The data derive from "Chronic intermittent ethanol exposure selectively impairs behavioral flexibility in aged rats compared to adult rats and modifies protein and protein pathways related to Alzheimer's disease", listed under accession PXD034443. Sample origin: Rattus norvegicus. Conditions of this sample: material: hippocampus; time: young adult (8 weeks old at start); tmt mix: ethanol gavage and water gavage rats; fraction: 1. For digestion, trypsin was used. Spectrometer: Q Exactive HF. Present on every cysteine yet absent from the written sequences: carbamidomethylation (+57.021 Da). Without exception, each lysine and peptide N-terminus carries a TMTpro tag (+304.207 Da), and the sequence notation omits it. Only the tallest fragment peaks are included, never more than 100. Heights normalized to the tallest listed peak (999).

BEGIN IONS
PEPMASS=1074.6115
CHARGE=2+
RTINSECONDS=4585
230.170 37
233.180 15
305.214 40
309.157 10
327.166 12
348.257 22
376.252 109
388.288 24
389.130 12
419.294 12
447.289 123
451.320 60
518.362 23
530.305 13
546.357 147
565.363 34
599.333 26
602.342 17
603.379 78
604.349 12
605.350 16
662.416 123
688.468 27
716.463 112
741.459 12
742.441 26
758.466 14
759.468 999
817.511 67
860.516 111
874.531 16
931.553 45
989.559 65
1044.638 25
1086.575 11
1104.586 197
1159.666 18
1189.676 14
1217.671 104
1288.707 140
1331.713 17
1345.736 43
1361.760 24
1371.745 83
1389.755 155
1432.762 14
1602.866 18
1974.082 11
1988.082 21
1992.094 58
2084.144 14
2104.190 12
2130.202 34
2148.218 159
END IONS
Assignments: y1 (451.32); y2 (565.36); y3 (662.42); y4 (759.47); y5 (860.52); y6 (931.55); y7 (1044.64); y8 (1159.67); y10 (1331.71); y11 (1432.76); y13 (1602.87); b1 (376.25); b2 (447.29); b3 (546.36); b4 (603.38); b5 (716.46); b6 (817.51); b7 (874.53); b8 (989.56); b9 (1104.59); b10 (1217.67); b11 (1288.71); b12 (1389.76); y4-H2O (741.46); y4-NH3 (742.44); b9-H2O (1086.58); b12-H2O (1371.75); a1 (348.26); a2 (419.29); a3 (518.36); a5 (688.47); a10 (1189.68); a12 (1361.76); parent (2148.22); internal PPN (309.16); internal TGN[+0.9840]D (389.13); tag ion (305.21)
Ranking:
1. AAVGLTGN[+0.9840]DIATPPNK 0.99
Calculated monoisotopic mass: 2147.2083 Da | Error: +0.1 ppm | Cleavages seen: 15 of 15 | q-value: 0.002 | Source protein: Microtubule-associated protein 4 (Map4, Q5M7W5) | Protein positions: 648-663 | Species: Rattus norvegicus | Order taken from the database: none